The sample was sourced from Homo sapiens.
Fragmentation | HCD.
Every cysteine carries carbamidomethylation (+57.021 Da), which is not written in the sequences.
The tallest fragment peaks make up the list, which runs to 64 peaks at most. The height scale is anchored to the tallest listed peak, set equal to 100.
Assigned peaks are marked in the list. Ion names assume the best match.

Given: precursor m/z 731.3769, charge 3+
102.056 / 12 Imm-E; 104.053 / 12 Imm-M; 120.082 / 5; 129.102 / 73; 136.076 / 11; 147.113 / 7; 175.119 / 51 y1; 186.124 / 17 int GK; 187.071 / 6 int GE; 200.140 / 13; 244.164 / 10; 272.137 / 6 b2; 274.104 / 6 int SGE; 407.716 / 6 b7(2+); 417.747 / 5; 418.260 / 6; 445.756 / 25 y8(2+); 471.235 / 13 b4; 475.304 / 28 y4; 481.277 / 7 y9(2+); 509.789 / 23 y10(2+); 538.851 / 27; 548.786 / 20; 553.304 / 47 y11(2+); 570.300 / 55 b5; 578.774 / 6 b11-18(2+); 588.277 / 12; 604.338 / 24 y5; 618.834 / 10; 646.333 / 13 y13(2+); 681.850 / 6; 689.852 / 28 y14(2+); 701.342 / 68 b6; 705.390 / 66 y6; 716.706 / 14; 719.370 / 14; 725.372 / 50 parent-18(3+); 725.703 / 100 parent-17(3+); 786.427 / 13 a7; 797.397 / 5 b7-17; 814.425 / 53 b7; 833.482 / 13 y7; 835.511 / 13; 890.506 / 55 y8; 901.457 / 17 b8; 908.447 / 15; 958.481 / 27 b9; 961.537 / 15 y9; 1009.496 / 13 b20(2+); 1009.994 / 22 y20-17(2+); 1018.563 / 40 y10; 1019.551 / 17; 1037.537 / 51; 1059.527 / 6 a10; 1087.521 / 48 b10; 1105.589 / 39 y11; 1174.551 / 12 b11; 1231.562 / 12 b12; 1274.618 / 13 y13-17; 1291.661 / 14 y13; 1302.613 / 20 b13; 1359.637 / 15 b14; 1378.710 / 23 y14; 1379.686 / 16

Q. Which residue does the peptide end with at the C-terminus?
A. R = arginine.

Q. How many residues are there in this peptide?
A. 21 residues long.

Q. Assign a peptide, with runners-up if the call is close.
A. RDQAVMISGESGAGKTEATKR, 99%

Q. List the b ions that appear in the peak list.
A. b2, b4, b5, b6, b7, b8, b9, b10, b11, b12, b13, b14 and b20.

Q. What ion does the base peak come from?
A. m/z 725.703 is identified as parent-17(3+), representing the whole peptide after loss of ammonia.